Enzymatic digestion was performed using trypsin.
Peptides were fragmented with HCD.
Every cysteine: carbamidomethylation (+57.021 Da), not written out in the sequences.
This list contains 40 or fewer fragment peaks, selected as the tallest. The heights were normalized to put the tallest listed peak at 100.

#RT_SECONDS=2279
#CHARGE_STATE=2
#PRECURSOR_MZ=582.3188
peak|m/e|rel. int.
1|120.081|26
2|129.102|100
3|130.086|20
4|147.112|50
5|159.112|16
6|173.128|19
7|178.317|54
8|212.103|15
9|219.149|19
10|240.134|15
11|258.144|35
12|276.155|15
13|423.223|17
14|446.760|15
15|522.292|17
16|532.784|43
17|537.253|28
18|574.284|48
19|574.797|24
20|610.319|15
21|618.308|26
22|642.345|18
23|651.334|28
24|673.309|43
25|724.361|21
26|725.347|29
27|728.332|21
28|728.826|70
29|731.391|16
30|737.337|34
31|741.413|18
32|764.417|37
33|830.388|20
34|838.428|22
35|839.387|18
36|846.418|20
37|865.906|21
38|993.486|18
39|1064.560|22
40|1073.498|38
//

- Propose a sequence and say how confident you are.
  1. VGDKIEVFEK	99%

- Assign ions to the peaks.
  y1: 147.112
y2: 276.155
y3: 423.223
y4: 522.292
y5: 651.334
y6: 764.417
y7^2+: 446.760
y9: 1064.560
y9^2+: 532.784
b6: 642.345
b7: 741.413
y1-NH3: 130.086
y2-H2O: 258.144
a2: 129.102
immonium F: 120.081

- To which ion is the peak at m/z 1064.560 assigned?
  The peak at m/z 1064.560 belongs to y9, i.e. the last 9 residues (GDKIEVFEK), charge 1+.

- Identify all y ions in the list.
  y1, y2, y3, y4, y5, y6, y7 and y9.

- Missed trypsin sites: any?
  n = 1; after K4.